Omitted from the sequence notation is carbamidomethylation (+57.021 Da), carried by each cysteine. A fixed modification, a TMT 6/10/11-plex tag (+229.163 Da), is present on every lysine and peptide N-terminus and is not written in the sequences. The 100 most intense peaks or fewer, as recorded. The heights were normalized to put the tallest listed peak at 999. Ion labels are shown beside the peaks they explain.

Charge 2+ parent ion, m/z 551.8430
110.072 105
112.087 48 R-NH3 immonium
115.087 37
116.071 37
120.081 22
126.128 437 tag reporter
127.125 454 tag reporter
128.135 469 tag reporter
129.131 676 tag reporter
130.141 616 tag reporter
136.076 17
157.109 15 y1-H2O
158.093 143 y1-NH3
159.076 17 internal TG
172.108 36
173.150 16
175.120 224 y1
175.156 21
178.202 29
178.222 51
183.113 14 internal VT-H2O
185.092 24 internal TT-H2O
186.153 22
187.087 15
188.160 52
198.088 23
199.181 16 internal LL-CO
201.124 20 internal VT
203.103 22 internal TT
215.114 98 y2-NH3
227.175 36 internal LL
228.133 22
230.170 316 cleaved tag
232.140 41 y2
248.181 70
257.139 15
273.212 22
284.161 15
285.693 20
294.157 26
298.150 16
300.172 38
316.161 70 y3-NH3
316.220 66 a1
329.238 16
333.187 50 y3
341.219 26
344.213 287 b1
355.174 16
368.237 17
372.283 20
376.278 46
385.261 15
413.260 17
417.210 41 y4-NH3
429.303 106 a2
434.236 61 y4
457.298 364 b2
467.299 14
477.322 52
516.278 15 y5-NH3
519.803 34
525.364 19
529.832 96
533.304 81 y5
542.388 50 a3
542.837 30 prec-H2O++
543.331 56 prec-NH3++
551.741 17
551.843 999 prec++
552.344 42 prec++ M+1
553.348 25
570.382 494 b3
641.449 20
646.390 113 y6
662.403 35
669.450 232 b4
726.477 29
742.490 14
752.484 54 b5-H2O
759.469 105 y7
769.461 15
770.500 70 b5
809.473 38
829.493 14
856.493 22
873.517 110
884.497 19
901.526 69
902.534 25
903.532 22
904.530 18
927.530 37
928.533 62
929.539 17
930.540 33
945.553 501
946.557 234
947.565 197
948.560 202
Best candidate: NLLVTTGR (0.99)
PTMs: only the fixed ones
Monoisotopic mass: 1101.6709 Da
Error: +0.5 ppm
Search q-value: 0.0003
From protein: Exportin-2 (Cse1l, Q9ERK4)
Location: 299-306
Organism: Mus musculus
Peptide ends: one end was not made by the enzyme

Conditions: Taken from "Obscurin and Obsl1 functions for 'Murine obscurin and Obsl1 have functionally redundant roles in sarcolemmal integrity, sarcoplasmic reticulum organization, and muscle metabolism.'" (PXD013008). Taxonomy: Mus musculus. Sample details: run type: fraction series; material: soleus muscle. The peptides result from digestion with trypsin. Instrument: LTQ Orbitrap Elite, HCD.